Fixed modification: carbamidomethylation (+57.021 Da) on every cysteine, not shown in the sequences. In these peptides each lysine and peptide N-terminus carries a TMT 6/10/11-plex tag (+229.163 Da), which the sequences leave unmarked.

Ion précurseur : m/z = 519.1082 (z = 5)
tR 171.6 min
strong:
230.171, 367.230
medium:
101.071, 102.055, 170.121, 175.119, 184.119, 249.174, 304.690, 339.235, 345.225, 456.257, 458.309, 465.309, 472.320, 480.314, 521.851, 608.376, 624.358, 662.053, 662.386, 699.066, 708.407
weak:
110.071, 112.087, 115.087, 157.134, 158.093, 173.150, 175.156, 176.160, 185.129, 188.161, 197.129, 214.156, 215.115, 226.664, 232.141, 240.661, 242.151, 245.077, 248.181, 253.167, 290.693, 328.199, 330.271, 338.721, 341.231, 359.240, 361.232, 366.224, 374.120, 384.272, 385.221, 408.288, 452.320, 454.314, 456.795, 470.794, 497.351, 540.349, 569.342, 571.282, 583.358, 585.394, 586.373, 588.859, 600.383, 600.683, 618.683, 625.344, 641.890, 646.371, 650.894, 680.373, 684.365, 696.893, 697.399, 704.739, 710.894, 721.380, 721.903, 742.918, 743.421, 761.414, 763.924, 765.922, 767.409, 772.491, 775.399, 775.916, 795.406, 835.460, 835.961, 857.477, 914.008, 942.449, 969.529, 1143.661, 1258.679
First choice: HLQLAIRN[Deamidated]DEELNKLLGR (0.99)
Modified residues: deamidation on N8
Chemical formula: C108[13C]8H197N31[15N]2O33
Theoretical neutral mass: 2590.4961 Da
Matched intensity: 71%
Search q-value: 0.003
Measured neutral mass: 2590.505 Da
Order not shown by the fragments: I6-R7
Matched peaks:
  175.12 y1 +R
  232.14 y2 +G
  345.23 y3 +L
  458.31 y4 +L
  408.29 y5^2+ +K
  465.31 y6^2+ +N
  521.85 y7^2+ +L
  586.37 y8^2+ +E
  650.89 y9^2+ +E
  708.41 y10^2+ +D
  765.92 y11^2+ +N[Deamidated]
  600.68 y13^3+ +IR
  624.36 y14^3+ +A
  662.05 y15^3+ +L
  704.74 y16^3+ +Q
  367.23 b1 +H
  184.12 b1^2+
  480.31 b2 +L
  240.66 b2^2+
  608.38 b3 +Q
  304.69 b3^2+
  361.23 b4^2+ +L
  588.86 b8^2+
  646.37 b9^2+ +D
  710.89 b10^2+ +E
  158.09 y1-NH3
  215.12 y2-NH3
  328.20 y3-NH3
  456.80 y6-NH3^2+
  641.89 y9-H2O^2+
  835.46 y12-NH3^2+
  339.24 a1
  452.32 a2
  157.13 int. LA-CO
  185.13 int. LA
  214.16 int. LQ-CO
  242.15 int. LQ
  245.08 int. DE
  341.23 int. AIR
  374.12 int. DEE
  385.22 int. IRN[Deamidated]
  454.31 int. LAIR
  456.26 int. AIRN[Deamidated]
  585.39 int. LNK
  101.07 immonium Q
  102.06 immonium E
  110.07 immonium H
  112.09 immonium R-NH3
  230.17 whole tag
  662.39 y15^3+ isotope
  835.96 y12-NH3^2+ isotope

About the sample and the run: Sample from Mus musculus. Experimental condition: strain: C3H/10T1/2; material: cell lysate; extract: 4xS1m aptamer RNA pulldown, RNase A eluate. Cleavage enzyme: trypsin. Instrument and fragmentation method: LTQ Orbitrap Elite, HCD.